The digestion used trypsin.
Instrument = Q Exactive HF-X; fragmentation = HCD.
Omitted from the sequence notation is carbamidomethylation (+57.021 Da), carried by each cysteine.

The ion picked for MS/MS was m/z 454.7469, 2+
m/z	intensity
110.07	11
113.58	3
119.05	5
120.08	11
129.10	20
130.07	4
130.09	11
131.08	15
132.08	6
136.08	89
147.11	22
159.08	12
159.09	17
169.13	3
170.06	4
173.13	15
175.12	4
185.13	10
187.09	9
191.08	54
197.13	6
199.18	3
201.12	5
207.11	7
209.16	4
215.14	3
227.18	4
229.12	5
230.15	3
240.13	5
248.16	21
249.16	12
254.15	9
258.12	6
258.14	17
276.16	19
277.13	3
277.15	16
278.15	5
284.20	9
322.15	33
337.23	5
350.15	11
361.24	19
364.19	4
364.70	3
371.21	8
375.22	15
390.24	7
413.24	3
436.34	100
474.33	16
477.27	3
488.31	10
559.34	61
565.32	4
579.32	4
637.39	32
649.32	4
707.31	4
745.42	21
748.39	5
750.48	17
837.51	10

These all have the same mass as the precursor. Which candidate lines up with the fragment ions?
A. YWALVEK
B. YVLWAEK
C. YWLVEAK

Answer: A

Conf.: 0.99
Assignments: 147.11 is y1 +K | 276.16 is y2 +E | 375.22 is y3 +V | 488.31 is y4 +L | 559.34 is y5 +A | 745.42 is y6 +W | 350.15 is b2 +YW | 129.10 is y1-H2O | 130.09 is y1-NH3 | 258.14 is y2-H2O | 364.70 is y6-NH3++ | 322.15 is a2 | 284.20 is internal-ALV | 371.21 is internal-WAL | 413.24 is internal-ALVE | 136.08 is Imm-Y | 159.09 is Imm-W
Probably co-isolated: ASLYILTK, charge 2, m/z 454.78; its peaks: 159.08 is b2 | 248.16 is y2 | 361.24 is y3 | 474.33 is y4 | 637.39 is y5 | 750.48 is y6 | 837.51 is y7